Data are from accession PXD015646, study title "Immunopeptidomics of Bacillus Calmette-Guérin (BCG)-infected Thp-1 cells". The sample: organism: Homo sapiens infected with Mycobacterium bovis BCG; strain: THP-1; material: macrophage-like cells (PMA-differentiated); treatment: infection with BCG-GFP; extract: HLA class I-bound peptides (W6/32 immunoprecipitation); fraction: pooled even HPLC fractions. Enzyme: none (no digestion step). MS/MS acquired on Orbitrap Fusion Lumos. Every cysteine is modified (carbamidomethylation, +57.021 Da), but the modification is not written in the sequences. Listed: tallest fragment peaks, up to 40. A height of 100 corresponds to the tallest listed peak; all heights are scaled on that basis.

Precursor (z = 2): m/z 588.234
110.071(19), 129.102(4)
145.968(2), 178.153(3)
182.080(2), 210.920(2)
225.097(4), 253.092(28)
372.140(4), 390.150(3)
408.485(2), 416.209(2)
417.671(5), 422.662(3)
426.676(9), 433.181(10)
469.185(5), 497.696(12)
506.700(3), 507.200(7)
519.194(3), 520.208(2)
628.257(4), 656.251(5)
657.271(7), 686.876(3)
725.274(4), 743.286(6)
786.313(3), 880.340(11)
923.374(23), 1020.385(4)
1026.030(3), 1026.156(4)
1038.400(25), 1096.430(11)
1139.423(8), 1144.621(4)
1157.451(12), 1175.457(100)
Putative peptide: HDHEHSHGGY 99%
PTMs: none
Formula: C49H62N18O17
Monoisotopic mass: 1174.4540 Da
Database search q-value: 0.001
Source protein: Zinc transporter SLC39A7 (SLC39A7, Q92504)
Precursor neutral mass: 1174.453 Da
Stretches of unproven order: none
Labelled peaks:
1175.46	p
253.09	b2
1038.40	y9
923.37	y8
110.07	immonium H
497.70	b9^2+
880.34	b7
433.18	y4
657.27	y6
743.29	b6
656.25	b5
469.19	b8^2+
225.10	a2
725.27	b6-H2O
1020.39	y9-H2O
628.26	a5
786.31	y7
519.19	b4
390.15	b3
520.21	y5
182.08	y1